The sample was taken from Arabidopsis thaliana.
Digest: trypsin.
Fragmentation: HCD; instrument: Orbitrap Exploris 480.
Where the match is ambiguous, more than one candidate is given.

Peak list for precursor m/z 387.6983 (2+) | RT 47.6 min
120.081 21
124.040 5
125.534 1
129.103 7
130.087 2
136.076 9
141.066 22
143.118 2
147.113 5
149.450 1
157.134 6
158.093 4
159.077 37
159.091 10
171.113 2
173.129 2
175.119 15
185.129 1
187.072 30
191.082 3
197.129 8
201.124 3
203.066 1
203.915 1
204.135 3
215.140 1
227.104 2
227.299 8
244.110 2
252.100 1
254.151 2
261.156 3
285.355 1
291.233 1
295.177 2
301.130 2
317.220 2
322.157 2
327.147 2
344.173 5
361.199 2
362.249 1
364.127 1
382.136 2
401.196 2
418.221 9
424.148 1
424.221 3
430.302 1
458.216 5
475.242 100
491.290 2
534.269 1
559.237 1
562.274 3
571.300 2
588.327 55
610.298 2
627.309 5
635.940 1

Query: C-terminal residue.
Arginine, i.e. R.

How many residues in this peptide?
Residues: 7.

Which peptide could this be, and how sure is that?
GEIGGWR
Confidence in the match: confident, 99%

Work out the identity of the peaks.
y4 475.242
y5 588.327
a2 159.077
b2 187.072
y1 175.119
immonium W 159.091
y3 418.221
y4-NH3 458.216
y2-NH3 344.173
y1-NH3 158.093
internal IG 171.113
y3-NH3 401.196
internal GW 244.110
internal GGW 301.130
y5-NH3 571.300
internal IG-CO 143.118
y2 361.199

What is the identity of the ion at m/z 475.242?
That peak, m/z 475.242, is y4: the last 4 residues (GGWR), charge 1+.

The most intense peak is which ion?
It is y4 at m/z 475.242: the last 4 residues (GGWR), charge 1+.

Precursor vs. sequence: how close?
The computed m/z is 387.6983; the error is therefore 0.0 ppm.

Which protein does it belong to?
Cytosolic sulfotransferase 12 (SOT12, P52839), residues 292 to 298 (shared; other genes: 4).